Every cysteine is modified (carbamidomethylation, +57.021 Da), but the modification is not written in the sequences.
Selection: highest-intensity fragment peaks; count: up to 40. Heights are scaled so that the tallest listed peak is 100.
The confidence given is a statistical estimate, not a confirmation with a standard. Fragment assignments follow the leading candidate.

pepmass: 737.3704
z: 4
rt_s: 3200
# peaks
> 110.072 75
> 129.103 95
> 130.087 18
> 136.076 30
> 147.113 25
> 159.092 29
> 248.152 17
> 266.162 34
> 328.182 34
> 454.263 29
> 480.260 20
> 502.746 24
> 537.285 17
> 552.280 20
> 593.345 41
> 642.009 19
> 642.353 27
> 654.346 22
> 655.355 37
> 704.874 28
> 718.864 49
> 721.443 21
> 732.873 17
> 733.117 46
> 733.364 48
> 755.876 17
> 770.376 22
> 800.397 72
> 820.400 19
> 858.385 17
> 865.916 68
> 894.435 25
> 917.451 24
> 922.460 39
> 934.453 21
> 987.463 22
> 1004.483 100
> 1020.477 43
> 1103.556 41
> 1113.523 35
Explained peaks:
y1 +K: 147.113
y5: 655.355
y5++: 328.182
y6 +D: 770.376
y7 +F: 917.451
y8 +S: 1004.483
y8++: 502.746
y9 +V: 1103.556
y9++: 552.280
y12++ +YML: 755.876
y13++ +E: 820.400
y15++ +EV: 934.453
y17++ +GD: 1020.477
y18++ +W: 1113.523
y22+++: 894.435
b2 +HK: 266.162
b4 +DV: 480.260
b5 +L: 593.345
b6 +K: 721.443
b7++ +W: 454.263
b11++: 654.346
b12++ +E: 718.864
b13++ +Y: 800.397
b14++ +M: 865.916
b15++ +L: 922.460
y1-H2O: 129.103
y1-NH3: 130.087
y8-NH3: 987.463
b2-H2O: 248.152
parent-H2O++++: 732.873
parent-NH3++++: 733.117
Imm-H: 110.072
Imm-Y: 136.076
Imm-W: 159.092
parent-NH3++++ 13C: 733.364
Peptide: HKDVLKWGDEVEYMLVSFDHENKK (99%)
PTMs: none; Chemical formula: C133H200N34O40S; Theoretical neutral mass: 2945.4382 Da; Bonds covered: 16 of 23; Protein match: Glutamate--cysteine ligase catalytic subunit (GCLC, P48506); Location: 41-64; Precursor neutral mass: 2945.452 Da

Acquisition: The sample was obtained from Homo sapiens. Enzyme: trypsin. Fragment ions were generated by HCD.